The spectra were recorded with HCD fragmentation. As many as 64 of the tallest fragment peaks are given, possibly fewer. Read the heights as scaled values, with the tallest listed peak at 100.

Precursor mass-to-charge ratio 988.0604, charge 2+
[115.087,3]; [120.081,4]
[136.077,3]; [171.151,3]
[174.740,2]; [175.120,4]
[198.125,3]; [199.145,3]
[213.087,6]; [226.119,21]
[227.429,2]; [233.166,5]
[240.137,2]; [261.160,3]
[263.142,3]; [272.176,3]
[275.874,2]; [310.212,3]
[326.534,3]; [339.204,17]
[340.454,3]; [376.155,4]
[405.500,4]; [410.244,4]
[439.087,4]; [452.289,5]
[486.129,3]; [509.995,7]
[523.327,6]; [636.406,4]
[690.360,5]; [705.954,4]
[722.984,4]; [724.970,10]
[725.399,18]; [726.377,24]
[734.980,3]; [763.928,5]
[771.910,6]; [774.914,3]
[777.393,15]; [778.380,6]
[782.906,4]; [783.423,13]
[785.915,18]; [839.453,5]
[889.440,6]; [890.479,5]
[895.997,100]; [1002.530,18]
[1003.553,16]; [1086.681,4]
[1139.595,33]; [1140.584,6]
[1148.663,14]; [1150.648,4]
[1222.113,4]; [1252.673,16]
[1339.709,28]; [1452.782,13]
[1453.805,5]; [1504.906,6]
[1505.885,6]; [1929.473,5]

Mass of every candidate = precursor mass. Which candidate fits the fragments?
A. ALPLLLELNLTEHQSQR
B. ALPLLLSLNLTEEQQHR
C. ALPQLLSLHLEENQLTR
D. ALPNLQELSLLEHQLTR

Best fit: C
Matched b and y ions by option: 2 for A, 2 for B, 12 for C and 3 for D.

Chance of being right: 0.99
Peak assignments:
| m/z | ion |
|---|---|
| 175.120 | y(1) |
| 198.125 | internal PQ-CO |
| 226.119 | internal PQ |
| 339.204 | internal LPQ |
| 410.244 | b(4) |
| 452.289 | internal LPQL |
| 523.327 | b(5) |
| 636.406 | b(6) |
| 774.914 | y(13)-NH3^2 |
| 889.440 | y(7) |
| 895.997 | y(15)^2 |
| 1002.530 | y(8) |
| 1086.681 | b(10) |
| 1139.595 | y(9) |
| 1252.673 | y(10) |
| 1339.709 | y(11) |
| 1452.782 | y(12) |